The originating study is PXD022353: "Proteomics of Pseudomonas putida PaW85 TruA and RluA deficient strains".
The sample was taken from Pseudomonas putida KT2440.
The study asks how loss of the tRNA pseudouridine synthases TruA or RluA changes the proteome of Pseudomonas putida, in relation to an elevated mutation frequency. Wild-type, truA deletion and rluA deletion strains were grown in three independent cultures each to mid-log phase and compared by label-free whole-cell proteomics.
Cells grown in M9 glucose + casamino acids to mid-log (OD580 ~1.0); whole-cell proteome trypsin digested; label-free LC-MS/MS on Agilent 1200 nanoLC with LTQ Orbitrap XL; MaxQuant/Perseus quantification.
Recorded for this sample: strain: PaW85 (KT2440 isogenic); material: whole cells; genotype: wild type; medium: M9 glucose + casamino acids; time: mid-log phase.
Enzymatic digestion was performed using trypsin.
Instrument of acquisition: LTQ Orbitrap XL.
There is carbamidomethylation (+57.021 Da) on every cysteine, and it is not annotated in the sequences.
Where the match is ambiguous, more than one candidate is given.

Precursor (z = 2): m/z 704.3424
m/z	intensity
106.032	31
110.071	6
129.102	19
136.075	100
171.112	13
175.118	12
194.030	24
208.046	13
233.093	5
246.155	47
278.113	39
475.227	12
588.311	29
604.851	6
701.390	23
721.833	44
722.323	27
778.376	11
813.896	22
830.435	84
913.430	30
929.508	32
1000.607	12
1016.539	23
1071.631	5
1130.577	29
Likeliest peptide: YNNSVELLNDAR
Match probability: 90%
PTMs: none; Monoisotopic mass: 1406.6790 Da; Precursor mass error: -6.2 ppm; Intensity explained: 62%; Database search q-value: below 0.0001; Protein match: Maltose acetyltransferase (maa, Q88CL7); Protein's organism: Pseudomonas putida; Measured neutral mass: 1406.670 Da
Annotation: 175.118 [y1], 246.155 [y2], 475.227 [y4], 588.311 [y5], 701.390 [y6], 830.435 [y7], 929.508 [y8], 1016.539 [y9], 1130.577 [y10], 278.113 [b2], 136.075 [immonium Y]